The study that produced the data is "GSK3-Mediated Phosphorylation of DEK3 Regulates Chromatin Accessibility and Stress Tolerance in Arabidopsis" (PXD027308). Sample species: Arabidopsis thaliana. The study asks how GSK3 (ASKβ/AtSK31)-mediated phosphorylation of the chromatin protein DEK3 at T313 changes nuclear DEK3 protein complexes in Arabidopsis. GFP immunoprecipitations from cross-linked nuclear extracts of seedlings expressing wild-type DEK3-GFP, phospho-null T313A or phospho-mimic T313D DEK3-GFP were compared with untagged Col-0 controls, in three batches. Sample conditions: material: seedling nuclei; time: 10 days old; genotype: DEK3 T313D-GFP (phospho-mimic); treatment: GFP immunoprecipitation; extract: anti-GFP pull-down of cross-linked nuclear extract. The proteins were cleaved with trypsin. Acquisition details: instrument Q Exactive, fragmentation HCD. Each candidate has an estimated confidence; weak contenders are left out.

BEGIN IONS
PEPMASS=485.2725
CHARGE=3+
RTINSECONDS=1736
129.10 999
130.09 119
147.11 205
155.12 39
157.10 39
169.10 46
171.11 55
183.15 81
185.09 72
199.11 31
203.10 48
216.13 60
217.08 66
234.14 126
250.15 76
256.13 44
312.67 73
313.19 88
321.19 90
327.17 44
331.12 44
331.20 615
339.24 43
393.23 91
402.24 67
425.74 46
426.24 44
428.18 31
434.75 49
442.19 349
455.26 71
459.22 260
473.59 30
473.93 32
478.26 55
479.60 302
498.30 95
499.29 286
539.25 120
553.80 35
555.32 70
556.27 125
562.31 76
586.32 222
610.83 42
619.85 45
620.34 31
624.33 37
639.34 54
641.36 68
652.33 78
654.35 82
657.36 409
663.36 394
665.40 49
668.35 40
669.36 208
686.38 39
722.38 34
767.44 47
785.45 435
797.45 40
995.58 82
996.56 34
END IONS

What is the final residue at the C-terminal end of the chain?
K, lysine.

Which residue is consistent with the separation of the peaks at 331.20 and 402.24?
The gap amounts to 71.04; the matching residue is alanine (A) at residue mass 71.04.

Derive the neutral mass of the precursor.
1452.796 Da; that is (m/z − 1.00728) times 3.

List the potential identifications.
KSENPIKASPAPSK (confidence 99%)

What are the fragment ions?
{"129.10": "y1-H2O", "130.09": "y1-NH3", "147.11": "y1", "157.10": "y3-H2O²⁺", "169.10": "PA internal", "185.09": "SP internal", "199.11": "b2-NH3", "216.13": "b2", "217.08": "SE internal", "234.14": "y2", "250.15": "y5²⁺", "256.13": "ASP internal", "313.19": "y3-H2O", "327.17": "b3-H2O", "331.12": "SEN internal", "331.20": "y3", "339.24": "PIK internal", "393.23": "y8²⁺", "402.24": "y4", "425.74": "b8-H2O²⁺", "426.24": "b8-NH3²⁺", "428.18": "SENP internal", "434.75": "b8²⁺", "442.19": "b4-NH3", "459.22": "b4", "478.26": "b9²⁺", "479.60": "prec-NH3³⁺", "498.30": "y10²⁺", "499.29": "y5", "539.25": "b5-NH3", "553.80": "b11-NH3²⁺", "555.32": "y11²⁺", "556.27": "b5", "562.31": "b11²⁺", "586.32": "y6", "610.83": "b12²⁺", "619.85": "y12²⁺", "639.34": "y7-H2O", "641.36": "a6", "652.33": "b6-NH3", "654.35": "b13²⁺", "657.36": "y7", "663.36": "y13²⁺", "669.36": "b6", "767.44": "y8-H2O", "785.45": "y8", "797.45": "b7", "995.58": "y10"}

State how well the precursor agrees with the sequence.
A theoretical m/z of 485.2718 puts the error at +1.4 ppm.

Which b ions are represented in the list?
b2, b4, b5, b6, b7, b8, b9, b11, b12 and b13.

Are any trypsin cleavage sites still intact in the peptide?
The chain stayed uncut after K1 and K7, which makes 2.

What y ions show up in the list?
y1, y2, y3, y4, y5, y6, y7, y8, y10, y11, y12 and y13.